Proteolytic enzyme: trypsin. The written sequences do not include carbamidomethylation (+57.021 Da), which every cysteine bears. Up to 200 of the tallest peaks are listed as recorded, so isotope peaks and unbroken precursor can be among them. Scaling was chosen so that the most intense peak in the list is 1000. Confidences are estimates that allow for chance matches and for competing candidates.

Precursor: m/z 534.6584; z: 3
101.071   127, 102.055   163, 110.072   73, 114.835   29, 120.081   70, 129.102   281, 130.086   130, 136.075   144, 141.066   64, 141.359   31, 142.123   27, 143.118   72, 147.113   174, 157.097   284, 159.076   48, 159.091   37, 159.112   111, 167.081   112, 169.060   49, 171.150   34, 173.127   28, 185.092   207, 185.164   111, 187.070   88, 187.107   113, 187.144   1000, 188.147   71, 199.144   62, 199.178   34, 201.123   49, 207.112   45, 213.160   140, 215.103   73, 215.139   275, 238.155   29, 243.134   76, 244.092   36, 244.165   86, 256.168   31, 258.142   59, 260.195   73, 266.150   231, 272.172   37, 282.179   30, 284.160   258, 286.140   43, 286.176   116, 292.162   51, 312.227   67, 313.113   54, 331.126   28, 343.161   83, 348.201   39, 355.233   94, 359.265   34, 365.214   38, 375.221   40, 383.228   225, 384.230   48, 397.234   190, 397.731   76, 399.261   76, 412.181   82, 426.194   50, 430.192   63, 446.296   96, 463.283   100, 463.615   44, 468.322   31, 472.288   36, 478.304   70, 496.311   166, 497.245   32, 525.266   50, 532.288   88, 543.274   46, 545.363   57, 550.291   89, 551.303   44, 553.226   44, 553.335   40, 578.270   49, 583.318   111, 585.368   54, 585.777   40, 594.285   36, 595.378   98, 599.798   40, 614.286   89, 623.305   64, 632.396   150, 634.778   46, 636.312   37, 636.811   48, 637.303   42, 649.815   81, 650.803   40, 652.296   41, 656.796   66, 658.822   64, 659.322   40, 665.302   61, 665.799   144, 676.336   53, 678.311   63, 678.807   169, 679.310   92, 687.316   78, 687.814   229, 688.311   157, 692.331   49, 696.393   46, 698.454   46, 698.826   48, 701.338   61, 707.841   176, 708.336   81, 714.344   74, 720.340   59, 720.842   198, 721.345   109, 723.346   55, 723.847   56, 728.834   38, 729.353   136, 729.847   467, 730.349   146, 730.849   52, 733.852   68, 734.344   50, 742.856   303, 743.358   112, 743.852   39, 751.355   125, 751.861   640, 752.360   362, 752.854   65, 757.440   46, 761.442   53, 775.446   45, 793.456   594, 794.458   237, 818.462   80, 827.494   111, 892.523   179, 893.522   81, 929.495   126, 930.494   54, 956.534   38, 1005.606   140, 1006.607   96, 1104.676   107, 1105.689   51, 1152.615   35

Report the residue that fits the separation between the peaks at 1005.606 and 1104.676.
The separation is 99.070, consistent with valine (V) at residue mass 99.068.

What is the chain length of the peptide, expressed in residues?
It contains 15 residues.

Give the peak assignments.
147.11: y(1)+ +K
244.17: y(2)+ +P
583.32: y(5)+ +HTT
292.16: y(5)++
793.46: y(7)+ +PL
397.23: y(7)++
892.52: y(8)+ +V
1005.61: y(9)+ +L
1104.68: y(10)+ +V
463.28: y(13)+++ +PSV
215.14: b(2)+ +TL
129.10: y(1)-H2O+
130.09: y(1)-NH3+
775.45: y(7)-H2O+
187.14: a(2)+
266.15: int(PSV-H2O)
284.16: int(PSV)
286.18: int(SVV)
312.23: int(VVL)
348.20: int(PLH)
383.23: int(PSVV)
399.26: int(SVVL)
496.31: int(PSVVL)
595.38: int(PSVVLV)
110.07: immonium H
188.15: a(2)+ isotope
384.23: int(PSVV) isotope
463.62: y(13)+++ isotope
794.46: y(7)+ isotope
893.52: y(8)+ isotope
1006.61: y(9)+ isotope
1105.69: y(10)+ isotope

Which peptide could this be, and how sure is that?
* TLPSVVLVPLHTTPK: almost certain